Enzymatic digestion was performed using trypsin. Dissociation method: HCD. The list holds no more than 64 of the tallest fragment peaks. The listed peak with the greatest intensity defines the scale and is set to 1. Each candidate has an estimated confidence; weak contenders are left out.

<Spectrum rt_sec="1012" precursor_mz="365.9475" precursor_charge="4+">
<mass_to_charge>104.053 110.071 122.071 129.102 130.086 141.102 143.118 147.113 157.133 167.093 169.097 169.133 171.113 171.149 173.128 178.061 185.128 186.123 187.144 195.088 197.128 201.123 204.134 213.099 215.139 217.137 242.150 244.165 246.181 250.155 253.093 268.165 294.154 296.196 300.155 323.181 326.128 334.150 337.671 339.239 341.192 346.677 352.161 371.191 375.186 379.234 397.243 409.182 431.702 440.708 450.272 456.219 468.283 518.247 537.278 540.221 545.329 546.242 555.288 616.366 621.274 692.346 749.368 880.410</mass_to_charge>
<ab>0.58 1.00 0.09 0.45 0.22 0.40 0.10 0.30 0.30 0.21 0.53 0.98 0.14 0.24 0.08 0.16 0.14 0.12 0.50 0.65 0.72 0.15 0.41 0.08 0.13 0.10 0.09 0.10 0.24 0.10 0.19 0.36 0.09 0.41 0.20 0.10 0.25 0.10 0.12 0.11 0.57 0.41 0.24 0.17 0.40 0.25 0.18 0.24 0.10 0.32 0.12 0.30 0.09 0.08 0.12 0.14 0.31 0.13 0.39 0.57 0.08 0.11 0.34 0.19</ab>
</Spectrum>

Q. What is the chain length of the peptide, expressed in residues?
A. 14 residues in total.

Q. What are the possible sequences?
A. APVVTIMGHVDHGK
Est. probability: 0.99

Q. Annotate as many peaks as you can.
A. 110.071 = imm H, 169.133 = int PV-28, 197.128 = int PV, 195.088 = int GH, 104.053 = imm M, 341.192 = y_3, 169.097 = b_2, 187.144 = int TI-28, 129.102 = y_1-18, 204.134 = y_2, 296.196 = int PVV, 346.677 = y_6^2+, 375.186 = y_7^2+, 141.102 = a_2, 555.288 = y_5, 268.165 = b_3, 749.368 = y_7, 440.708 = y_8^2+, 147.113 = y_1, 456.219 = y_4, 326.128 = int MGH, 352.161 = int HVD, 409.182 = int GHVD, 130.086 = y_1-17, 167.093 = int GH-28, 880.410 = y_8, 253.093 = int DH, 397.243 = int PVVT, 201.123 = int VT, 215.139 = int TI, 537.278 = y_5-18, 186.123 = y_2-18, 337.671 = y_6-18^2+, 450.272 = b_5-18, 692.346 = y_6, 323.181 = y_3-18, 250.155 = b_3-18, 431.702 = y_8-18^2+, 294.154 = int GHV, 468.283 = b_5, 173.128 = int VT-28

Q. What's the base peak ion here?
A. The peak at m/z 110.071 is the ion imm H, which here means the immonium ion of histidine.